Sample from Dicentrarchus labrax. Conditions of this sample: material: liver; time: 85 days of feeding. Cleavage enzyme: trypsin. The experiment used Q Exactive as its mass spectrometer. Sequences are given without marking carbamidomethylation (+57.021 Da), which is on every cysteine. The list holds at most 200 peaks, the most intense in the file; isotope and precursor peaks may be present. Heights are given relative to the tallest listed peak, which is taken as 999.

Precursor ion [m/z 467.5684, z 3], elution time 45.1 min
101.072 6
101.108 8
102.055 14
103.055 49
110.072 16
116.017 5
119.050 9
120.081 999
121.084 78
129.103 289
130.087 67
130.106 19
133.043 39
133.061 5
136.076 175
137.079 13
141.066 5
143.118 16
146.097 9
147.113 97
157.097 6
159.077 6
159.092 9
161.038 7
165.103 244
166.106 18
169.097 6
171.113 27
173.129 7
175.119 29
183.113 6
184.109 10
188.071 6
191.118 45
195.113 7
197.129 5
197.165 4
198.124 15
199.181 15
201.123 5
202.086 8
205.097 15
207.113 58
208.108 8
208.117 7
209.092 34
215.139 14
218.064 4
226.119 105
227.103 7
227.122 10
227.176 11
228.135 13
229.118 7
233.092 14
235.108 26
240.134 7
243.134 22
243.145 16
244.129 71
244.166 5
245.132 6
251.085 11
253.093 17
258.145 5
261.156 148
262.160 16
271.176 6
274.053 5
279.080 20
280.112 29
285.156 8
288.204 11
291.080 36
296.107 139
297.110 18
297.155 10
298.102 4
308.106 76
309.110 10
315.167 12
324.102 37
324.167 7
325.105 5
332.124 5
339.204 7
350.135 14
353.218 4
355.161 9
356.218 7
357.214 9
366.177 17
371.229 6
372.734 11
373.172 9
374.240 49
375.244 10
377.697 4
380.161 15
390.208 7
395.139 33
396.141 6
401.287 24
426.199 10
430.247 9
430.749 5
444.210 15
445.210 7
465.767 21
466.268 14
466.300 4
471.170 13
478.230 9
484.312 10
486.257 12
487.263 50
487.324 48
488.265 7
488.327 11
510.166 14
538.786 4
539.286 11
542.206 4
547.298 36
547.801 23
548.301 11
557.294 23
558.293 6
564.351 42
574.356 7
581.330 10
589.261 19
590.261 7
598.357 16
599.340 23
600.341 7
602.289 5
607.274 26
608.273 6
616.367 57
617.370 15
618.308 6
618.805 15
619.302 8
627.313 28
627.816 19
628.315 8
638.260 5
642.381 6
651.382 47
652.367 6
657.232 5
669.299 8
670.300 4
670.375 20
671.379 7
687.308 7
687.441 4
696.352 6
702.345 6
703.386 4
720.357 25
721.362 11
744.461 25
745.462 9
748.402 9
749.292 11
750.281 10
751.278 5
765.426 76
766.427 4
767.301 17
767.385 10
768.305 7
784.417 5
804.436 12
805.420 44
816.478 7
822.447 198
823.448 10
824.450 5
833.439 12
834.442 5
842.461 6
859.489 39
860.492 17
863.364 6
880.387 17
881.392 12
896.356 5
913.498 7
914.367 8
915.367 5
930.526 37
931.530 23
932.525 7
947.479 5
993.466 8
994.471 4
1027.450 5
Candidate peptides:
#1 FCYADKELINK, probability 0.99
Modifications: only the fixed ones | Formula: C63H97N15O19S | Precursor error: +2.0 ppm | Cleavages seen: 10 of 10 | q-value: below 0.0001 | Precursor neutral mass: 1399.683 Da | Stretches of unproven order: none
Labelled peaks:
ion	m/z
y1	147.113
y2	261.156
y3	374.240
y4	487.324
y4(2+)	244.166
y5	616.367
y6	744.461
y6(2+)	372.734
y7	859.489
y7(2+)	430.247
y8	930.526
y8(2+)	465.767
y9(2+)	547.298
y10(2+)	627.313
b2	308.106
b3	471.170
b4	542.206
b5	657.232
b7	914.367
b8	1027.450
y1-H2O	129.103
y1-NH3	130.087
y2-H2O	243.145
y2-NH3	244.129
y3-NH3	357.214
y5-H2O	598.357
y5-NH3	599.340
y7-NH3	842.461
y8-NH3	913.498
y9-NH3(2+)	538.786
y10-H2O(2+)	618.308
y10-NH3(2+)	618.805
b7-H2O	896.356
a2	280.112
internal-LI-CO	199.181
internal-YA-CO	207.113
internal-EL-CO	215.139
internal-LI	227.176
internal-IN	228.135
internal-YA	235.108
internal-KE-H2O	240.134
internal-EL	243.134
internal-KE	258.145
internal-CY-CO	296.107
internal-ADK	315.167
internal-CY	324.102
internal-YAD	350.135
internal-KEL-H2O	353.218
internal-DKE-H2O	355.161
internal-ELI	356.218
internal-KEL	371.229
internal-DKE	373.172
internal-CYA	395.139
internal-ADKE	444.210
internal-YADK	478.230
internal-KELI	484.312
internal-DKEL	486.257
internal-CYAD	510.166
imm K	101.108
imm E	102.055
imm F	120.081
imm C(cam)	133.043
imm Y	136.076
imm F iso1	121.084
y1-H2O iso1	130.106
imm Y iso1	137.079
internal-YA-CO iso1	208.117
y2-NH3 iso1	245.132
y2 iso1	262.160
internal-CY-CO iso1	297.110
b2 iso1	309.110
internal-CY iso1	325.105
y3 iso1	375.244
internal-CYA iso1	396.141
y7(2+) iso1	430.749
internal-ADKE iso1	445.210
y8(2+) iso1	466.268
y4 iso1	488.327
y9(2+) iso1	547.801
y9(2+) iso2	548.301
y5-NH3 iso1	600.341
y5 iso1	617.370
y10-NH3(2+) iso1	619.302
y10(2+) iso1	627.816
y10(2+) iso2	628.315
y6 iso1	745.462
y7 iso1	860.492
b7 iso1	915.367
y8 iso1	931.530
Likely interfering peptide: IGNSYIIR/2 at m/z 468.27, with b2 171.113, y1 175.119, b3 285.156, y2 288.204, y3 401.287, y4 564.351, y5 651.382, y6 765.426, y7 822.447